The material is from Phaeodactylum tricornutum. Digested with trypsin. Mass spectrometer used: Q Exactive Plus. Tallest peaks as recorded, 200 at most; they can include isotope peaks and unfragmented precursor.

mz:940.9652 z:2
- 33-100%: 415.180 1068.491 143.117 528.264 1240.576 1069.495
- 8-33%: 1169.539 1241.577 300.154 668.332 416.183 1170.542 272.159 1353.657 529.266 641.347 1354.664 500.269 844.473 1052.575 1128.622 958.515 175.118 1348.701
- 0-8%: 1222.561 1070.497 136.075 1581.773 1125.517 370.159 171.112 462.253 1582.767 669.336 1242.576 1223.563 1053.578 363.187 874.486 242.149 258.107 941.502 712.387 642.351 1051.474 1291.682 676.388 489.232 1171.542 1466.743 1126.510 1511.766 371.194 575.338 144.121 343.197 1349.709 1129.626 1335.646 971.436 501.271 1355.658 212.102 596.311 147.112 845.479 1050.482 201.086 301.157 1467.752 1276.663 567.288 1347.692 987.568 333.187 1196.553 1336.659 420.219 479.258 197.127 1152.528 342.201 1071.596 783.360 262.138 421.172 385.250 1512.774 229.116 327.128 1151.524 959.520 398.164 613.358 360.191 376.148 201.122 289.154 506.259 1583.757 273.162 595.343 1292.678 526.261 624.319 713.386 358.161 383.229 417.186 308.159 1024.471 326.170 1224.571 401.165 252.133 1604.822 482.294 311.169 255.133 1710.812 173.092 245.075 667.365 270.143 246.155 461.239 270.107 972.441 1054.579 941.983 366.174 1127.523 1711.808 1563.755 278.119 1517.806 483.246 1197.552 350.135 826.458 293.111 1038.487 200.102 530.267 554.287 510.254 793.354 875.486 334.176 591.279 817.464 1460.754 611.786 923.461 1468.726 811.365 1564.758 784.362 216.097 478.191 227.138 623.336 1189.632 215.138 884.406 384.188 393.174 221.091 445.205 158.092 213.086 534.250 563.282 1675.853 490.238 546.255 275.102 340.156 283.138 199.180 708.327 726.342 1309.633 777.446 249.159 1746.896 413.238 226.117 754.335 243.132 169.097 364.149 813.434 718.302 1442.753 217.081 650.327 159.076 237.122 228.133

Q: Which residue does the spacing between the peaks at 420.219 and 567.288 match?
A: Taking the difference yields 147.069, in agreement with phenylalanine (F), residue mass 147.068.

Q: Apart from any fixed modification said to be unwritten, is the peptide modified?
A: Yes. Mods: carbamidomethylation on the N-terminus.

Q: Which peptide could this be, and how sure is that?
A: {"(+57.02)-IEDLLATPSTDTFSSAR": "90%"}

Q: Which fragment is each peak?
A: a(1) 143.117 | a(1) M+1 144.121 | y(1)-NH3 158.092 | internal SA 159.076 | b(1) 171.112 | internal AT 173.092 | y(1) 175.118 | internal DL-CO 201.122 | internal TD 217.081 | internal DL 229.116 | internal ED 245.075 | y(2) 246.155 | internal ATP-H2O 252.133 | internal ATP 270.143 | a(2) 272.159 | a(2) M+1 273.162 | b(2) 300.154 | b(2) M+1 301.157 | y(3) 333.187 | internal DLL 342.201 | internal EDL 358.161 | internal DTF 364.149 | internal LATP 383.229 | internal FSSA 393.174 | internal PSTD 401.165 | internal DLLA 413.238 | b(3) 415.180 | b(3) M+1 416.183 | b(3) M+2 417.186 | y(4) 420.219 | a(4) 500.269 | a(4) M+1 501.271 | b(4)-H2O 510.254 | b(4) 528.264 | b(4) M+1 529.266 | b(4) M+2 530.267 | y(5) 567.288 | y(12)-H2O²⁺ 611.786 | b(5)-H2O 623.336 | b(5) 641.347 | b(5) M+1 642.351 | y(6)-H2O 650.327 | y(6) 668.332 | y(6) M+1 669.336 | b(6) 712.387 | b(6) M+1 713.386 | y(7) 783.360 | y(7) M+1 784.362 | b(7) 813.434 | y(8) 884.406 | y(9) 971.436 | y(9) M+1 972.441 | y(10)-H2O 1050.482 | y(10)-NH3 1051.474 | y(10) 1068.491 | y(10) M+1 1069.495 | y(10) M+2 1070.497 | y(11)-H2O 1151.524 | y(11)-H2O M+1 1152.528 | y(11) 1169.539 | y(11) M+1 1170.542 | y(11) M+2 1171.542 | y(12)-H2O 1222.561 | y(12)-H2O M+1 1223.563 | y(12)-H2O M+2 1224.571 | y(12) 1240.576 | y(12) M+1 1241.577 | y(12) M+2 1242.576 | y(13)-H2O 1335.646 | y(13)-H2O M+1 1336.659 | y(13) 1353.657 | y(13) M+1 1354.664 | y(13) M+2 1355.658 | y(14) 1466.743 | y(14) M+1 1467.752 | y(15)-H2O 1563.755 | y(15)-H2O M+1 1564.758 | y(15) 1581.773 | y(15) M+1 1582.767 | y(15) M+2 1583.757 | y(16) 1710.812 | y(16) M+1 1711.808

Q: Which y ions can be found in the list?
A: y1, y2, y3, y4, y5, y6, y7, y8, y9, y10, y11, y12, y13, y14, y15 and y16.